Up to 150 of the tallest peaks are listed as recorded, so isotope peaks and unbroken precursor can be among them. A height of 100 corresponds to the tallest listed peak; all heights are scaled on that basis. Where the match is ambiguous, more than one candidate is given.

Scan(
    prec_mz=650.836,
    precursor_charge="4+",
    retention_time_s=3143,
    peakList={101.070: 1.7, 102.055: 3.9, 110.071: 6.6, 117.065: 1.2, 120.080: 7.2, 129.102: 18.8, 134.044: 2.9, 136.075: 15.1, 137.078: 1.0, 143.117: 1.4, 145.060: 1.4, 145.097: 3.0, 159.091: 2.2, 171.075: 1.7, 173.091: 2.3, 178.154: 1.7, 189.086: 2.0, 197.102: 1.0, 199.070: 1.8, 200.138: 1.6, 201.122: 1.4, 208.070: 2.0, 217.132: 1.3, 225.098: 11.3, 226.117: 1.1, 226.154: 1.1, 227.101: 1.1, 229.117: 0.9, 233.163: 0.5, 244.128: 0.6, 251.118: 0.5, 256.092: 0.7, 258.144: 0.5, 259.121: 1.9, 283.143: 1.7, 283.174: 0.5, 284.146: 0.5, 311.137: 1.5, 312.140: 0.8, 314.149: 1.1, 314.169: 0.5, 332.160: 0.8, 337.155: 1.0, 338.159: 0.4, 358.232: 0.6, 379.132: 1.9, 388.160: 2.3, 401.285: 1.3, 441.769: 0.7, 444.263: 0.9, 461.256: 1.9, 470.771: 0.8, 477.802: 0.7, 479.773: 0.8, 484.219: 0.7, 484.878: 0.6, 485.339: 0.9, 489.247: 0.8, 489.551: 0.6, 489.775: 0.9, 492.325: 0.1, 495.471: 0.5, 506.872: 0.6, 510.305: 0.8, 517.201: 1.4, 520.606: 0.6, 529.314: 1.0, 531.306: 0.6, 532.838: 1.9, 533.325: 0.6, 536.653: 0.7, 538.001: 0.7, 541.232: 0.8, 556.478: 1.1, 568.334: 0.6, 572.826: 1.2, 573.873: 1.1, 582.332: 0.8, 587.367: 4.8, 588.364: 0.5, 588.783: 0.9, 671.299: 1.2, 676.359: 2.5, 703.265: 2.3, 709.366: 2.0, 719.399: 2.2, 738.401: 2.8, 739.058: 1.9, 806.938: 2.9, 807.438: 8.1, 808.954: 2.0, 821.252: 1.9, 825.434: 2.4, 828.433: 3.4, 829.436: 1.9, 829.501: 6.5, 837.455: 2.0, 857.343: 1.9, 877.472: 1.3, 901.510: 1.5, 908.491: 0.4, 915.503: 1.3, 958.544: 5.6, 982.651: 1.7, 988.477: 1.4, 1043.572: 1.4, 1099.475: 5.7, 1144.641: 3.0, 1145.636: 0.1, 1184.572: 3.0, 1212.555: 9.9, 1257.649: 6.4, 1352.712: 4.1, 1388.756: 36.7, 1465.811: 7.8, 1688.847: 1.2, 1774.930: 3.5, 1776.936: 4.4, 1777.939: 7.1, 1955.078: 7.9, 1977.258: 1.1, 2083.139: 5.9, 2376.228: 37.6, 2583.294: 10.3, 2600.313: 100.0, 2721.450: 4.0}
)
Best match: SHYEEGPGKNIPFSVENKWRLL
Reliability: 0.99
Mods: none; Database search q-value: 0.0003; Order not fixed by the main ion series: S1-H2, P7-G8, K9-N10, P12-F13, R20-L22
Peaks accounted for: 102.055 [imm(E)], 110.071 [imm(H)], 120.080 [imm(F)], 136.075 [imm(Y)], 137.078 [imm(Y) iso1], 159.091 [imm(W)], 197.102 [a2], 225.098 [b2], 283.174 [int PGK], 314.149 [int PFS-H2O], 332.160 [int PFS], 358.232 [y5^2], 388.160 [b3], 401.285 [y3], 470.771 [y7-H2O^2], 479.773 [y7^2], 484.219 [b9-H2O^2], 510.305 [int PGKNI], 517.201 [b4], 529.314 [y8^2], 541.232 [b10-H2O^2], 572.826 [y9^2], 587.367 [y4], 703.265 [b6], 829.501 [y6], 857.343 [b8], 958.544 [y7], 1099.475 [b10], 1144.641 [y9], 1145.636 [y9 iso1], 1184.572 [a11], 1212.555 [b11], 1388.756 [y11], 1955.078 [y17], 2376.228 [y20], 2600.313 [precursor]

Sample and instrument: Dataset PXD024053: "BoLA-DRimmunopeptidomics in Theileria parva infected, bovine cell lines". Organism: Bos taurus. Cell lysis, BoLA-I depletion then BoLA-DR immunoaffinity capture (ILA-21), acid elution, RP-HPLC fractionation with odd/even pooling; nanoLC-MS/MS on PepMap C18, HCD top20 on Orbitrap Fusion Lumos or Q Exactive HF-X. The samples were not digested with a protease.